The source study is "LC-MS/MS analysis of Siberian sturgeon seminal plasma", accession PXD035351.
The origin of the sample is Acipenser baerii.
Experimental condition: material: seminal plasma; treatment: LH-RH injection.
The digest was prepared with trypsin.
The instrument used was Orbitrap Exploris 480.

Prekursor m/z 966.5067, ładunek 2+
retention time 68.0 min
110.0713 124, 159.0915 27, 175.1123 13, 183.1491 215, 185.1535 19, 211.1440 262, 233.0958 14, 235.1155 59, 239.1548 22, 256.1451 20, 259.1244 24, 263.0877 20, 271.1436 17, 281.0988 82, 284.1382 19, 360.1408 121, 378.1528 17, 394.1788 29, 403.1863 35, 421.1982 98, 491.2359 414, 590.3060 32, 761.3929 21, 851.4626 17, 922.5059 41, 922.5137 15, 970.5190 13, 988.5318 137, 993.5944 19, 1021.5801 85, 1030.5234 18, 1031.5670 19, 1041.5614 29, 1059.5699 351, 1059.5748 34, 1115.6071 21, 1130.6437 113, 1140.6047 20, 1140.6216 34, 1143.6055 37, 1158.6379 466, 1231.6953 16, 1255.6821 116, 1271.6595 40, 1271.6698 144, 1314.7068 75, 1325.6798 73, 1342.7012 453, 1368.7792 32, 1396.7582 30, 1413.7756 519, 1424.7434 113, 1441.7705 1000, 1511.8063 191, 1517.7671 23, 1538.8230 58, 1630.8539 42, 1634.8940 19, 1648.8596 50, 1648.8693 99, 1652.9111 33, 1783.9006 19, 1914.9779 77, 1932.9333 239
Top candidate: WPHPSRPTAIQAVPLC[+45.9877]L
ID confidence: 99%
Monoisotopic mass: 1930.9910 Da
Precursor error: +4.1 ppm
Matched intensity: 64%
Protein match: Riboflavin-binding protein-like (RBP, A0AAD8FQZ3)
Protein positions: 101-117
Neutral mass: 1930.999 Da
Order not shown by the fragments: W1-P2, P4-A9, C16-L17
Identified fragments:
110.0713 124 = imm H, 159.0915 27 = imm W, 175.1123 13 = ?, 183.1491 215 = internal PL-CO, 185.1535 19 = ?, 211.1440 262 = internal PL, 233.0958 14 = ?, 235.1155 59 = ?, 239.1548 22 = ?, 256.1451 20 = a2, 259.1244 24 = ?, 263.0877 20 = y2-H2O, 271.1436 17 = ?, 281.0988 82 = y2, 284.1382 19 = b2, 360.1408 121 = internal PLC[+45.9877], 378.1528 17 = ?, 394.1788 29 = y3, 403.1863 35 = b3-H2O, 421.1982 98 = b3, 491.2359 414 = y4, 590.3060 32 = y5, 761.3929 21 = ?, 851.4626 17 = ?, 922.5059 41 = ?, 922.5137 15 = ?, 970.5190 13 = ?, 988.5318 137 = ?, 993.5944 19 = ?, 1021.5801 85 = ?, 1030.5234 18 = b9, 1031.5670 19 = ?, 1041.5614 29 = ?, 1059.5699 351 = ?, 1059.5748 34 = ?, 1115.6071 21 = a10, 1130.6437 113 = ?, 1140.6047 20 = ?, 1140.6216 34 = ?, 1143.6055 37 = b10, 1158.6379 466 = ?, 1231.6953 16 = ?, 1255.6821 116 = ?, 1271.6595 40 = b11, 1271.6698 144 = ?, 1314.7068 75 = a12, 1325.6798 73 = b12-NH3, 1342.7012 453 = b12, 1368.7792 32 = ?, 1396.7582 30 = ?, 1413.7756 519 = a13, 1424.7434 113 = b13-NH3, 1441.7705 1000 = b13, 1511.8063 191 = y14, 1517.7671 23 = ?, 1538.8230 58 = b14, 1630.8539 42 = y15-H2O, 1634.8940 19 = b15-NH3, 1648.8596 50 = ?, 1648.8693 99 = y15, 1652.9111 33 = ?, 1783.9006 19 = ?, 1914.9779 77 = ?, 1932.9333 239 = ?